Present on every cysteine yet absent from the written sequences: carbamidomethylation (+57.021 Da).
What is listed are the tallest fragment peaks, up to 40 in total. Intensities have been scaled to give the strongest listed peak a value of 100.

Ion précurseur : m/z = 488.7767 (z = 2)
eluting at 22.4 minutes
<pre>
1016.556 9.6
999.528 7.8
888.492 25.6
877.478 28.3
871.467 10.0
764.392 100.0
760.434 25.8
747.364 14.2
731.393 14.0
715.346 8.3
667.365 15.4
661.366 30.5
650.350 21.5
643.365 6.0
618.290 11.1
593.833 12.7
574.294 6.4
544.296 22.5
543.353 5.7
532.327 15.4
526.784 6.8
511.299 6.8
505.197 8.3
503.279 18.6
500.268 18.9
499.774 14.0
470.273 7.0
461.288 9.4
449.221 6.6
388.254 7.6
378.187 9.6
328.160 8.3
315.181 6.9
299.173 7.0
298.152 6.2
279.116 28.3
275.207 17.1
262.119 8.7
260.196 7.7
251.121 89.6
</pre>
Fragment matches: [(260.20, "y2+ +LK"), (388.25, "y3+ +Q"), (503.28, "y4+ +D"), (650.35, "y5+ +F"), (764.39, "y6+ +N"), (877.48, "y7+ +L"), (747.36, "y6-NH3+")]
Match: VLNFDQLK
Estimated confidence: 99%
PTMs: none; Molecular formula: C45H73N11O13; Monoisotopic mass: 975.5389 Da; Error: -0.1 ppm; Explained intensity: 29%; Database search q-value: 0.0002; Protein match: Uncharacterized protein (MXAN_7134, Q1CWH6); Position in protein: 137-144; Organism: Myxococcus xanthus
Likely also present: MFVAQQVEAWKK, charge 3, m/z 488.93; its peaks: y2+ 275.21, b2+ 279.12, b3+ 378.19, b4+ 449.22, y3+ 461.29, y4+ 532.33, y5+ 661.37, y6+ 760.43, y7+ 888.49, y8+ 1016.56

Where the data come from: Sampled organism(s): Myxococcus xanthus. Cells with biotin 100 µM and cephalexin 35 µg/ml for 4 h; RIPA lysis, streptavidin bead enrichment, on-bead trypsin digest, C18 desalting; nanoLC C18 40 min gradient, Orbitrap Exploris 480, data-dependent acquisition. Recorded for this sample: material: cells; treatment: biotin 100 µM and cephalexin 35 µg/ml; time: 4 h; medium: 1% CTT liquid medium; extract: streptavidin enrichment of biotinylated proteins, on-bead tryptic digest. The peptides come from proteins digested with trypsin. Which instrument and fragmentation? Orbitrap Exploris 480 and HCD.